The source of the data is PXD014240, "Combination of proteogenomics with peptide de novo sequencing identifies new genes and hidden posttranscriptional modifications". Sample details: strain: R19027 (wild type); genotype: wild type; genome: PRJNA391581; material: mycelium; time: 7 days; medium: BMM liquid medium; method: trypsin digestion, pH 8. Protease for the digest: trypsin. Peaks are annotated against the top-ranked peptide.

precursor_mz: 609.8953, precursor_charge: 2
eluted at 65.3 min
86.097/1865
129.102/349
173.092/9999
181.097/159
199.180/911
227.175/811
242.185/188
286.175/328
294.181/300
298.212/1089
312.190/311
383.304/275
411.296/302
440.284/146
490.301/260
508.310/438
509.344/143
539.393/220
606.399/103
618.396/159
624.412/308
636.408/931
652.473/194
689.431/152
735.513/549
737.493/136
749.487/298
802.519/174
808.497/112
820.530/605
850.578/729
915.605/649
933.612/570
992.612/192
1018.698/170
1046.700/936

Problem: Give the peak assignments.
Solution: 173.092: y2+ +PG, 286.175: y3+ +L, 808.497: y8+, 992.612: y10+ +AL, 227.175: b2+ +IL, 298.212: b3+ +A, 411.296: b4+ +L, 539.393: b5+ +K, 735.513: b7+ +PV, 933.612: b9+ +PT, 1046.700: b10+ +L, 915.605: b9-H2O+, 199.180: a2+, 383.304: a4+, 1018.698: a10+, 242.185: int(LK), 294.181: int(PVP), 312.190: int(PTL), 508.310: int(PVPTL), 86.097: Imm-L/I

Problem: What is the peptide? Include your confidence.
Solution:
- ILALKPVPTLPG: firm, 99%

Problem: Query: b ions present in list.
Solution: b2, b3, b4, b5, b7, b9 and b10.

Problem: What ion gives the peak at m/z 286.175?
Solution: m/z 286.175 is y3+: the last 3 residues (LPG), charge 1+.